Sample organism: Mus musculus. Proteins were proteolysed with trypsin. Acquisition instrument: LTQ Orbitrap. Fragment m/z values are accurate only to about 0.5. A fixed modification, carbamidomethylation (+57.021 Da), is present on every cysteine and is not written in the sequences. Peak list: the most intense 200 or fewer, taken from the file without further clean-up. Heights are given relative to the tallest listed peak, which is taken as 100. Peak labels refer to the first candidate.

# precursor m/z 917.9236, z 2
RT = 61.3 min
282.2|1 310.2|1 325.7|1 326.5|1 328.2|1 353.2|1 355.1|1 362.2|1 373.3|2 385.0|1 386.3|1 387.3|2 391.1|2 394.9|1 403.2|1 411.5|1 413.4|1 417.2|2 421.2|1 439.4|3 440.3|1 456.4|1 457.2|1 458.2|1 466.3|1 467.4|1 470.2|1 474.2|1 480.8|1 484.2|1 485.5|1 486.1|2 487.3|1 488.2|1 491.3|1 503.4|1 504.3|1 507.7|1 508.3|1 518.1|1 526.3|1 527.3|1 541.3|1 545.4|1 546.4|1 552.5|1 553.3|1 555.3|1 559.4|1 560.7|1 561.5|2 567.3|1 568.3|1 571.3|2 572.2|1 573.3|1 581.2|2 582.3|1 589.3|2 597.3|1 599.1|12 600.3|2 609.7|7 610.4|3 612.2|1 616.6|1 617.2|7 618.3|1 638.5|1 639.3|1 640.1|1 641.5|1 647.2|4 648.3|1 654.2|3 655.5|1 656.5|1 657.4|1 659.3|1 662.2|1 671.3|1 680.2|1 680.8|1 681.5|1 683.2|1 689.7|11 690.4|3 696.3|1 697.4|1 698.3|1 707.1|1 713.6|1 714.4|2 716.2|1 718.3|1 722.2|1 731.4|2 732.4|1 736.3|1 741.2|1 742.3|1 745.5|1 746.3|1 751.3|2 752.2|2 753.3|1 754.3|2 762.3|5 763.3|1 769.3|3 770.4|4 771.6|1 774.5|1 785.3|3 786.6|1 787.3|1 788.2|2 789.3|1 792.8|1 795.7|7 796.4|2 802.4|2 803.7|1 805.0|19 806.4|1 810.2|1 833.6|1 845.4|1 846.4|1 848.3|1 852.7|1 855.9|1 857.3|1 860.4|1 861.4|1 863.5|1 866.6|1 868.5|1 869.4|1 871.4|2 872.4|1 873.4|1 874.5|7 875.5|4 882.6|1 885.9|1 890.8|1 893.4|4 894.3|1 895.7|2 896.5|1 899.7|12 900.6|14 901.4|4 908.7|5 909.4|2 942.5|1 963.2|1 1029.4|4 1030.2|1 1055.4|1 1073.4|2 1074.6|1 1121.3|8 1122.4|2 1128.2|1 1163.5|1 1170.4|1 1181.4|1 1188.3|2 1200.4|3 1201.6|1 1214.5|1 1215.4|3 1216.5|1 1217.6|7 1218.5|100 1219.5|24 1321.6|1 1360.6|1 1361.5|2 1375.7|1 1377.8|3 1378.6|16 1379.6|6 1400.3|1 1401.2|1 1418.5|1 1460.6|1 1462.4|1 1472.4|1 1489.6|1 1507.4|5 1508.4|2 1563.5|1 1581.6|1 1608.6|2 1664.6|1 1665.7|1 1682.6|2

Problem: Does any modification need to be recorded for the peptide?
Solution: Yes, list a heavy SILAC label on K15.

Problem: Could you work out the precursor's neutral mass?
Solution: M = (m/z − 1.00728) × 2 = 1833.833 Da.

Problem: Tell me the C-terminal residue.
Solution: That is lysine (K).

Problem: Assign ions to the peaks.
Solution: b5-H2O 599.1 | y10 2+ 609.7 | b5 617.2 | b5 13C 618.3 | y5 647.2 | y5 13C 648.3 | y11 2+ 689.7 | y6 762.3 | y6 13C 763.3 | y13 2+ 805.0 | y7 893.4 | y7 13C 894.3 | y9 1121.3 | y9 13C 1122.4 | y10-H2O 1200.4 | y10-H2O 13C 1201.6 | y10 1218.5 | y10 13C 1219.5 | y11 1378.6 | y11 13C 1379.6 | y13 1608.6 | b14 1682.6

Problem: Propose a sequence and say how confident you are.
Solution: LLTECPPMMDTEYTK[Label:13C(6)]
How sure: secure, 99%

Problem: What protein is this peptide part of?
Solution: Exportin-2 (Cse1l, Q9ERK4), residues 849 to 863.

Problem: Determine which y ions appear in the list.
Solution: y5, y6, y7, y9, y10, y11 and y13.

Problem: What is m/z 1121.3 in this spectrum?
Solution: Ion y9 is the peak at m/z 1121.3: the last 9 residues (PMMDTEYTK), charge 1+.

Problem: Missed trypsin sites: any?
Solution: None were missed.